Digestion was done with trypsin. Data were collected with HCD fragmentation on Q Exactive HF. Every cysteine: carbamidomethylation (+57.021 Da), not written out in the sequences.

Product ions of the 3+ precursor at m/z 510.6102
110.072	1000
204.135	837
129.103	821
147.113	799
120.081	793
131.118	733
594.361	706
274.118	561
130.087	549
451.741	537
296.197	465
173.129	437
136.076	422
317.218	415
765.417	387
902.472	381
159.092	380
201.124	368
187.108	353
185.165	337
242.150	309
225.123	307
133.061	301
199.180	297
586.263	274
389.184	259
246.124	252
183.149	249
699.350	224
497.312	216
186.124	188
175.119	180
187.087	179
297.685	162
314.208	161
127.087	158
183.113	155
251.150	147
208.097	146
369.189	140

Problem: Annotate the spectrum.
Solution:
m/z 147.113: y1
m/z 204.135: y2
m/z 317.218: y3
m/z 902.472: y8
m/z 451.741: y8²⁺
m/z 242.150: b2
m/z 129.103: y1-H2O
m/z 130.087: y1-NH3
m/z 186.124: y2-H2O
m/z 187.108: y2-NH3
m/z 225.123: b2-NH3
m/z 246.124: int SW-CO
m/z 251.150: int IH
m/z 274.118: int SW
m/z 110.072: imm. H
m/z 136.076: imm. Y
m/z 159.092: imm. W

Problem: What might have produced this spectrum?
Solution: LQSWIHGYVEIGK (firm, 99%)

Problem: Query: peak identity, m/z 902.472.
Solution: Identity of m/z 902.472: y8 - the last 8 residues (HGYVEIGK), charge 1+.

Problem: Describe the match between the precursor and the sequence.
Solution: Error +3.2 ppm vs. calculated m/z 510.6085.

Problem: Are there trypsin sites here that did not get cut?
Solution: No missed sites.